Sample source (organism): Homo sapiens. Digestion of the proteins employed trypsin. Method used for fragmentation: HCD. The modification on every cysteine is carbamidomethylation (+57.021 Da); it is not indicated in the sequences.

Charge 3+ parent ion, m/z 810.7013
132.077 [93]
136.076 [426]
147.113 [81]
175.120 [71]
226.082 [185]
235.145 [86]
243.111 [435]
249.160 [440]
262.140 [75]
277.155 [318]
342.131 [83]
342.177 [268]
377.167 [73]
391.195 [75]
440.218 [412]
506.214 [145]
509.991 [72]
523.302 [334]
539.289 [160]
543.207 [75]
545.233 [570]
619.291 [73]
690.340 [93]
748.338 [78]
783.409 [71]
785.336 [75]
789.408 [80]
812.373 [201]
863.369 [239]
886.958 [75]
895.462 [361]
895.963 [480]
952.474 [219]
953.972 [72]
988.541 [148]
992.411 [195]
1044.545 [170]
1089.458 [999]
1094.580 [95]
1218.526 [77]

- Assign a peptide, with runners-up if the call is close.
  LYYVLESGEGTEPEDELEDDK
Certainty: confident, 99%

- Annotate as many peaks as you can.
  y9 = 1089.46 | y9²⁺ = 545.23 | a2 = 249.16 | immonium Y = 136.08 | b3 = 440.22 | b2 = 277.16 | y7 = 863.37 | y8 = 992.41 | b4 = 539.29 | y4 = 506.21 | int(PED) = 342.13 | y1 = 147.11 | y6 = 748.34 | y2 = 262.14 | y5 = 619.29 | y3 = 377.17

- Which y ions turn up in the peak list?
  y1, y2, y3, y4, y5, y6, y7, y8 and y9.

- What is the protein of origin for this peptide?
  DDB1- and CUL4-associated factor 15 (DCAF15, Q66K64), residues 392 to 412.